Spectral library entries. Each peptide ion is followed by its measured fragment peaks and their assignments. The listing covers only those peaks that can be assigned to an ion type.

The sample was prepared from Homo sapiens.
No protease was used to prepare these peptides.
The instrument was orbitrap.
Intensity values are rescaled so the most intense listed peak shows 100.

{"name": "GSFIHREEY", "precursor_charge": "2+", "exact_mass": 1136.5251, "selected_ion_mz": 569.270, "msms": [[84.044, 2, "imm. E-H2O"], [86.097, 17, "imm. L/I"], [110.071, 13, "imm. H"], [117.066, 3, "a2"], [120.081, 50, "imm. F"], [136.076, 13, "imm. Y"], [145.061, 2, "b2"], [182.080, 7, "y1"], [264.134, 4, "a3"], [274.118, 32, "b3-H2O"], [292.128, 9, "b3"], [294.167, 2, "internal HR"], [349.693, 1, "b6²⁺"], [387.201, 2, "b4-H2O"], [405.215, 1, "b4"], [497.244, 3, "y7²⁺"], [540.759, 2, "y8²⁺"], [552.253, 7, "internal HREE"], [596.269, 17, "y4"], [733.324, 100, "y5"], [828.393, 2, "y6-H2O"], [846.406, 31, "y6"], [956.474, 8, "b8"], [993.481, 7, "y7"]]}
How sure: 99%